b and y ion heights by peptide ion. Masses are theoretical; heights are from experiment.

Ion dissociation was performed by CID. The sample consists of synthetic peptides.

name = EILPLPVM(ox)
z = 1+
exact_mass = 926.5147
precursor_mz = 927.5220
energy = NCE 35
362.174 ... 63% = y(3)
453.271 ... 1% = b(4)
475.258 ... 2% = y(4)
566.355 ... 5% = b(5)
572.311 ... 100% = y(5)
663.408 ... 1% = b(6)
685.395 ... 18% = y(6)
762.476 ... 18% = b(7)
END

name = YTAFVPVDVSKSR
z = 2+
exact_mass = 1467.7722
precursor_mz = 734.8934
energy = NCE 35
262.151 ... 1% = y(2)
336.155 ... 2% = b(3)
346.190 ... 3% = y(6)++
390.246 ... 2% = y(3)
444.251 ... 5% = y(8)++
477.278 ... 3% = y(4)
483.224 ... 5% = b(4)
493.785 ... 3% = y(9)++
567.319 ... 3% = y(10)++
576.346 ... 4% = y(5)
582.292 ... 8% = b(5)
602.838 ... 7% = y(11)++
604.322 ... 2% = b(11)++
653.362 ... 4% = y(12)++
679.345 ... 3% = b(6)
691.373 ... 10% = y(6)
790.442 ... 2% = y(7)
887.495 ... 100% = y(8)
893.440 ... 2% = b(8)
986.563 ... 12% = y(9)
1133.631 ... 2% = y(10)
1204.668 ... 2% = y(11)
END

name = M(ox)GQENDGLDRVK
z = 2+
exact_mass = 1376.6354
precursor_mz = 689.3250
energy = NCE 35
333.123 ... 17% = b(3)
402.282 ... 100% = y(3)
462.165 ... 17% = b(4)
517.309 ... 50% = y(4)
566.738 ... 33% = b(10)++
576.208 ... 17% = b(5)
587.297 ... 33% = y(10)++
616.272 ... 50% = b(11)++
802.442 ... 33% = y(7)
916.485 ... 67% = y(8)
976.368 ... 50% = b(9)
1045.527 ... 33% = y(9)
1231.537 ... 33% = b(11)
END

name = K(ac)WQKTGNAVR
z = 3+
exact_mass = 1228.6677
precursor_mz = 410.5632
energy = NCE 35
137.597 ... 1% = y(2)++
173.116 ... 3% = y(3)++
175.119 ... 19% = y(1)
230.137 ... 3% = y(4)++
243.129 ... 5% = b(3)++
258.648 ... 5% = y(5)++
274.187 ... 55% = y(2)
307.176 ... 5% = b(4)++
309.172 ... 12% = y(6)++
345.224 ... 62% = y(3)
357.192 ... 82% = b(2)
357.700 ... 16% = b(5)++
373.219 ... 66% = y(7)++
386.211 ... 34% = b(6)++
437.249 ... 73% = y(8)++
443.233 ... 13% = b(7)++
459.267 ... 49% = y(4)
478.751 ... 9% = b(8)++
485.251 ... 36% = b(3)
516.289 ... 60% = y(5)
528.285 ... 7% = b(9)++
530.288 ... 100% = y(9)++
613.346 ... 18% = b(4)
617.337 ... 26% = y(6)
714.393 ... 3% = b(5)
745.432 ... 5% = y(7)
771.415 ... 5% = b(6)
END

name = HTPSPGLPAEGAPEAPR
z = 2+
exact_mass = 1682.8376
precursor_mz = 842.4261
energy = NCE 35
239.114 ... 6% = b(2)
272.172 ... 2% = y(2)
343.209 ... 7% = y(3)
423.199 ... 3% = b(4)
472.251 ... 1% = y(4)
497.751 ... 2% = y(10)++
569.304 ... 11% = y(5)
631.330 ... 42% = y(13)++
640.341 ... 3% = y(6)
671.325 ... 6% = b(14)++
674.846 ... 5% = y(14)++
690.357 ... 5% = b(7)
697.363 ... 12% = y(7)
706.844 ... 2% = b(15)++
723.373 ... 94% = y(15)++
755.370 ... 2% = b(16)++
773.897 ... 44% = y(16)++
787.410 ... 1% = b(8)
826.405 ... 3% = y(8)
897.442 ... 2% = y(9)
987.489 ... 6% = b(10)
994.495 ... 60% = y(10)
1107.579 ... 1% = y(11)
1115.548 ... 8% = b(12)
1164.601 ... 3% = y(12)
1261.654 ... 21% = y(13)
1341.643 ... 7% = b(14)
1348.686 ... 5% = y(14)
1412.680 ... 3% = b(15)
1445.738 ... 100% = y(15)
1546.786 ... 2% = y(16)
END

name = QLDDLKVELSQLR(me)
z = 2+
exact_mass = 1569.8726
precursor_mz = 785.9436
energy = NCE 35
242.150 ... 4% = b(2)
302.219 ... 7% = y(2)
357.177 ... 3% = b(3)
380.222 ... 1% = y(6)++
429.756 ... 4% = y(7)++
430.277 ... 13% = y(3)
471.251 ... 4% = b(8)++
472.204 ... 10% = b(4)
493.803 ... 12% = y(8)++
517.309 ... 28% = y(4)
550.345 ... 67% = y(9)++
571.309 ... 6% = b(10)++
585.288 ... 23% = b(5)
607.859 ... 15% = y(10)++
630.393 ... 35% = y(5)
635.338 ... 2% = b(11)++
665.372 ... 21% = y(11)++
691.880 ... 9% = b(12)++
713.383 ... 13% = b(6)
721.914 ... 16% = y(12)++
759.436 ... 92% = y(6)
812.451 ... 13% = b(7)
858.504 ... 100% = y(7)
941.494 ... 16% = b(8)
986.599 ... 44% = y(8)
1054.578 ... 6% = b(9)
1099.683 ... 38% = y(9)
1141.610 ... 6% = b(10)
1214.710 ... 13% = y(10)
1269.668 ... 5% = b(11)
1329.737 ... 13% = y(11)
1382.753 ... 7% = b(12)
1442.821 ... 1% = y(12)
END

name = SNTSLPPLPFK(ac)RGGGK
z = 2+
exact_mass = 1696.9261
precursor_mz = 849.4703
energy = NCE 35
303.130 ... 1% = b(3)
390.162 ... 1% = b(4)
444.756 ... 3% = y(8)++
474.278 ... 2% = y(5)
501.298 ... 1% = y(9)++
503.246 ... 4% = b(5)
549.825 ... 2% = y(10)++
598.351 ... 81% = y(11)++
600.299 ... 3% = b(6)
612.835 ... 1% = b(11)++
644.384 ... 2% = y(6)
654.893 ... 6% = y(12)++
697.352 ... 2% = b(7)
698.409 ... 4% = y(13)++
719.396 ... 2% = b(13)++
747.907 ... 1% = b(14)++
748.933 ... 7% = y(14)++
776.418 ... 3% = b(15)++
791.452 ... 2% = y(7)
805.954 ... 2% = y(15)++
810.436 ... 6% = b(8)
888.505 ... 25% = y(8)
1001.589 ... 3% = y(9)
1098.642 ... 14% = y(10)
1195.695 ... 100% = y(11)
1224.662 ... 1% = b(11)
1308.779 ... 2% = y(12)
1380.763 ... 1% = b(12)
1551.828 ... 1% = b(15)
END

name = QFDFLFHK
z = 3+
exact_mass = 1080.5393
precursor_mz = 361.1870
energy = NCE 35
216.124 ... 18% = y(3)++
272.666 ... 35% = y(4)++
346.200 ... 100% = y(5)++
403.713 ... 53% = y(6)++
431.240 ... 53% = y(3)
468.224 ... 12% = b(7)++
477.248 ... 18% = y(7)++
538.230 ... 12% = b(4)
END

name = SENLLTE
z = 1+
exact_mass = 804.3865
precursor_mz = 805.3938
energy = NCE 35
331.125 ... 9% = b(3)
362.192 ... 3% = y(3)
444.209 ... 25% = b(4)
475.276 ... 3% = y(4)
557.293 ... 100% = b(5)
589.319 ... 6% = y(5)
658.341 ... 63% = b(6)
END

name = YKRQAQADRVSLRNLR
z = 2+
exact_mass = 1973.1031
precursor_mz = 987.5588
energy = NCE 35
843.961 ... 3% = b(14)++
857.532 ... 5% = y(7)
900.503 ... 100% = b(15)++
961.485 ... 32% = b(8)
1013.633 ... 14% = y(8)
1216.655 ... 2% = b(10)
END

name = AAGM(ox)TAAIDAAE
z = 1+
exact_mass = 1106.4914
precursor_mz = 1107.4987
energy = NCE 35
519.223 ... 5% = b(6)
589.283 ... 4% = y(6)
590.260 ... 12% = b(7)
660.320 ... 4% = y(7)
703.344 ... 42% = b(8)
761.368 ... 6% = y(8)
818.371 ... 35% = b(9)
889.408 ... 65% = b(10)
960.445 ... 100% = b(11)
965.424 ... 13% = y(10)
1036.462 ... 2% = y(11)
END

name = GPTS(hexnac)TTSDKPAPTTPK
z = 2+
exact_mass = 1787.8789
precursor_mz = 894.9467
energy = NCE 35
345.213 ... 4% = y(3)
543.314 ... 38% = y(5)
546.241 ... 4% = b(4)
571.806 ... 5% = y(11)++
614.351 ... 9% = y(6)
672.320 ... 9% = b(12)++
711.404 ... 76% = y(7)
748.336 ... 25% = b(6)
773.368 ... 5% = b(14)++
817.910 ... 15% = y(14)++
821.894 ... 11% = b(15)++
835.368 ... 21% = b(7)
839.499 ... 100% = y(8)
950.395 ... 13% = b(8)
954.525 ... 13% = y(9)
1041.557 ... 27% = y(10)
1078.490 ... 9% = b(9)
1142.605 ... 19% = y(11)
1175.543 ... 6% = b(10)
1243.653 ... 9% = y(12)
1246.580 ... 15% = b(11)
1343.633 ... 16% = b(12)
1444.680 ... 4% = b(13)
1545.728 ... 37% = b(14)
END

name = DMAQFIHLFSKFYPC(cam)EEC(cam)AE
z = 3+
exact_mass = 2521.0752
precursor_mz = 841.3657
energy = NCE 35
379.128 ... 2% = y(3)
508.171 ... 2% = y(4)
659.834 ... 1% = b(11)++
706.323 ... 1% = b(6)
733.368 ... 15% = b(12)++
797.244 ... 2% = y(6)
814.900 ... 100% = b(13)++
863.427 ... 3% = b(14)++
894.297 ... 48% = y(7)
943.442 ... 6% = b(15)++
1007.963 ... 14% = b(16)++
1038.963 ... 1% = y(16)++
1057.360 ... 6% = y(8)
1072.484 ... 15% = b(17)++
1103.534 ... 5% = b(9)
1138.511 ... 3% = y(18)++
1152.500 ... 16% = b(18)++
1188.018 ... 24% = b(19)++
1190.566 ... 5% = b(10)
1204.429 ... 1% = y(9)
END

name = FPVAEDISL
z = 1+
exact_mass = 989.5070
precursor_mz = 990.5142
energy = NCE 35
344.197 ... 4% = b(3)
415.234 ... 7% = b(4)
544.277 ... 16% = b(5)
576.288 ... 11% = y(5)
647.325 ... 6% = y(6)
659.304 ... 59% = b(6)
746.393 ... 5% = y(7)
772.388 ... 100% = b(7)
843.446 ... 4% = y(8)
859.420 ... 33% = b(8)
END